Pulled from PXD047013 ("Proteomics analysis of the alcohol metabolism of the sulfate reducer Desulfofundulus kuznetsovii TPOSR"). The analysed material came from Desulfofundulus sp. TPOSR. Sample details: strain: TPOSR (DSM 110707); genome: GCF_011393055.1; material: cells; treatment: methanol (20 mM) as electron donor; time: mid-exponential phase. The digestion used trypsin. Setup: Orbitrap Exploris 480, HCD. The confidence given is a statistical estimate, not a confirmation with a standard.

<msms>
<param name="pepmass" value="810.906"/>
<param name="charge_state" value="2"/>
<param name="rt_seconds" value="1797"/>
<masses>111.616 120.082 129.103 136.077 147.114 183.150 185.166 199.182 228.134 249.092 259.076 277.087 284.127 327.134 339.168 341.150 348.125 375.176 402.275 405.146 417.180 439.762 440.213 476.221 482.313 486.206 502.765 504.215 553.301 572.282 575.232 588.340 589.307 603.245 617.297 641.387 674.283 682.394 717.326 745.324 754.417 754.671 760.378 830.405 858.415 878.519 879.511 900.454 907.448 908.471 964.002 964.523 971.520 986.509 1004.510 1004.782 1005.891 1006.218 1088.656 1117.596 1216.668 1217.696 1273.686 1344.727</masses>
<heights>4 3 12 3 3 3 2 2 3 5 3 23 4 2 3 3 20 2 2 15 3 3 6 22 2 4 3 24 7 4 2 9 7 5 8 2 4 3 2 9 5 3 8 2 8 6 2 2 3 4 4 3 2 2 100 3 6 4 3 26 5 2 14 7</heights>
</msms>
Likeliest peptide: M[Oxidation]EAGVIPFGDGEAAIK
Certainty: 99%
PTMs: oxidation on M1; Calculated monoisotopic mass: 1619.7865 Da; Precursor neutral mass: 1619.797 Da; Termini: one end was not made by the enzyme; Stretches of unproven order: M1-E2, F8-D10, G11-E12, A13-I15
Fragment ions: 120.082 -> imm F, 129.103 -> y1-H2O+, 147.114 -> y1+, 228.134 -> AGV internal, 249.092 -> a2+, 259.076 -> b2-H2O+, 277.087 -> b2+, 284.127 -> b3-CH4SO+, 341.150 -> b4-CH4SO+, 348.125 -> b3+, 402.275 -> y4+, 405.146 -> b4+, 417.180 -> PFGD internal, 440.213 -> b5-CH4SO+, 476.221 -> a5+, 486.206 -> b5-H2O+, 502.765 -> y10++, 504.215 -> b5+, 553.301 -> b6-CH4SO+, 588.340 -> y6+, 589.307 -> a6+, 603.245 -> PFGDGE internal, 617.297 -> b6+, 907.448 -> y9+, 986.509 -> y10-H2O+, 1004.510 -> y10+, 1117.596 -> y11+, 1216.668 -> y12+, 1273.686 -> y13+, 1344.727 -> y14+